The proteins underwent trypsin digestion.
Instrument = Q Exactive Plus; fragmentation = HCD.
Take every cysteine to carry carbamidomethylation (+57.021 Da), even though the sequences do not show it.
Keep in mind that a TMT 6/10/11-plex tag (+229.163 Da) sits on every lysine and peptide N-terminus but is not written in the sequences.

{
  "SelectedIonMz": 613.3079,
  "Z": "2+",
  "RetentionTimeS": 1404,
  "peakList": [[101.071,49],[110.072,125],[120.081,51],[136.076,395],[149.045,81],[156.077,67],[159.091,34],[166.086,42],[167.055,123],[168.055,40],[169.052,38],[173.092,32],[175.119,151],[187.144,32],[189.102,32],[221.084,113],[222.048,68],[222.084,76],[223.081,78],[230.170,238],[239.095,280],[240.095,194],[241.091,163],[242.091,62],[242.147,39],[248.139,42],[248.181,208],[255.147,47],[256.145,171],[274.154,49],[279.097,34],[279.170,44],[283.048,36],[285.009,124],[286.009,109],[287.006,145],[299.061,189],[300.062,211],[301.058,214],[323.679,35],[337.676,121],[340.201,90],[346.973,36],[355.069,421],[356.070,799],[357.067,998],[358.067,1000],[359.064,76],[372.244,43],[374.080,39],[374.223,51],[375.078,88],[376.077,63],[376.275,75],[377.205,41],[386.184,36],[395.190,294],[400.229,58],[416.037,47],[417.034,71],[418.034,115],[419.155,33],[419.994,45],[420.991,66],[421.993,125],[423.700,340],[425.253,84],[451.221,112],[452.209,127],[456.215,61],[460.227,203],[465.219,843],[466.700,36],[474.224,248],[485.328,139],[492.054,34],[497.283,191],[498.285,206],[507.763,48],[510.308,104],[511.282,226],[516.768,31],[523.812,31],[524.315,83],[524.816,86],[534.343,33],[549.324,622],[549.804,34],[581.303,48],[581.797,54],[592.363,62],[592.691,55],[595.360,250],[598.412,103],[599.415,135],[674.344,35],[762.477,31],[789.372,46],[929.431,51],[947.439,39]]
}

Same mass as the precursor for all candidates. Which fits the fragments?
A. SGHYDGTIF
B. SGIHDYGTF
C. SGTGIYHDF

A
The b and y ion matches total 11 for A, 2 for B and 2 for C.

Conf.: secure, 99%
Annotation: 110.07 -> H immonium, 120.08 -> F immonium, 136.08 -> Y immonium, 166.09 -> y1, 230.17 -> tag ion, 279.17 -> y2, 337.68 -> b4++, 374.22 -> b2, 386.18 -> b5-H2O++, 395.19 -> b5++, 423.70 -> b6++, 465.22 -> b7-H2O++, 474.22 -> b7++, 511.28 -> b3, 674.34 -> b4, 789.37 -> b5, 929.43 -> b7-H2O, 947.44 -> b7